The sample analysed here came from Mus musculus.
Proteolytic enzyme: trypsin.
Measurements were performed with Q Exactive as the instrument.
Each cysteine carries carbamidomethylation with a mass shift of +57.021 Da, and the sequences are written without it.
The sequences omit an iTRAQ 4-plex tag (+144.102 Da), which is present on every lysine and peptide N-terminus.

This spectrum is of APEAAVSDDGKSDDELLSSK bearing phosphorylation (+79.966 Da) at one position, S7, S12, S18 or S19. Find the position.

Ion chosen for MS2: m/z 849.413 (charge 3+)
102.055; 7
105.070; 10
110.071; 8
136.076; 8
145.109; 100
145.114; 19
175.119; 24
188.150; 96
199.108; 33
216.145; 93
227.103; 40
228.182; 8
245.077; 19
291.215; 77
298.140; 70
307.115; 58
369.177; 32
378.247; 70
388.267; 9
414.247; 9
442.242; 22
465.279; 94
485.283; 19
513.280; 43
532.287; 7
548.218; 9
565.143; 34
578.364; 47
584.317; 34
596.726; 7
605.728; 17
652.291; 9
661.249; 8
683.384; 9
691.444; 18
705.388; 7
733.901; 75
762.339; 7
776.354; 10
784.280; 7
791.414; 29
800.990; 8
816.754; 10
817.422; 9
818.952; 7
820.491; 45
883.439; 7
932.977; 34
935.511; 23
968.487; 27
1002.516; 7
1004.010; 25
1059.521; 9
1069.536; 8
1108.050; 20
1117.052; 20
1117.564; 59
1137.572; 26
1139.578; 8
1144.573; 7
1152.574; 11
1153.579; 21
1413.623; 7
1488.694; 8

A modification at S7 accounts for y11^2 at 733.901, y12^2 at 791.414 and y9 at 1137.572, whereas one at S12 does not. There is a fit between y3 at 465.279, y4 at 578.364 and y11^2 at 733.901 and S7, and none between y3 at 465.279, y4 at 578.364 and y11^2 at 733.901 and S18. With the modification on S7 there is a fit to y2 at 378.247, y3 at 465.279 and y11^2 at 733.901; with it on S19 there is not. The answer is S7, corresponding to APEAAVS[+79.9663]DDGKSDDELLSSK.

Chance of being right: 99%
Fragment ions: imm E (102.055), cleaved tag (145.109), a1 (188.150), internal PE-CO (199.108), b1 (216.145), internal PE (227.103), internal DE (245.077), y1 (291.215), internal PEA (298.140), internal PEAA (369.177), y2 (378.247), a3 (414.247), b3 (442.242), y3 (465.279), a4 (485.283), b4 (513.280), internal DGKS (532.287), y4 (578.364), b5 (584.317), b6 (683.384), y5 (691.444), y10^2 (705.388), y11^2 (733.901), y12^2 (791.414), precursor-H3PO4^3 (816.754), y6 (820.491), y14-H3PO4^2 (883.439), y15-H3PO4^2 (932.977), y7 (935.511), y16-H3PO4^2 (968.487), y17-H3PO4^2 (1004.010), y19-H3PO4^2 (1117.052), y9 (1137.572)